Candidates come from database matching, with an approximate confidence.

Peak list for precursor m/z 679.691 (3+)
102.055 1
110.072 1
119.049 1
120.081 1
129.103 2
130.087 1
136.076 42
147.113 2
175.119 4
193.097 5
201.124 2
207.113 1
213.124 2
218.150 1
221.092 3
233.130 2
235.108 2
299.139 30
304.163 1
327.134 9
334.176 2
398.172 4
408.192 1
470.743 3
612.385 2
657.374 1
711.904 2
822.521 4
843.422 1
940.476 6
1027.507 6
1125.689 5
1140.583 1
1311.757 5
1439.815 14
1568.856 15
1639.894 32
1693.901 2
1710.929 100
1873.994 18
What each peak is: [(175.12, "y1"), (612.39, "y5"), (822.52, "y7"), (1125.69, "y9"), (1311.76, "y11"), (1439.82, "y12"), (1568.86, "y13"), (1639.89, "y14"), (1710.93, "y15"), (1873.99, "y16"), (327.13, "b2"), (398.17, "b3"), (711.90, "y12-NH3^2"), (1693.90, "y15-NH3"), (299.14, "a2"), (207.11, "int YA-CO"), (235.11, "int YA"), (102.06, "E immonium"), (120.08, "F immonium"), (136.08, "Y immonium")]
Sequence: YYAAEQGEFRPLPVLQR
Posterior probability: 99%
Modifications: none; Formula: C94H141N25O26; Monoisotopic mass: 2036.0480 Da; Intensity explained: 87%; Bonds covered: 10 of 16; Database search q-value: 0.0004; Source protein: Eukaryotic translation initiation factor 3 subunit L (Tb10.70.2570, Q38BD7); Observed mass: 2036.051 Da

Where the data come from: Organism(s): Trypanosoma brucei. Experimental condition: material: cells; time: bloodstream form. Proteins were digested with trypsin. Data acquired on Q Exactive. These are deconvoluted peaks, so an ion of higher charge, the precursor included, can appear at its 1+ m/z.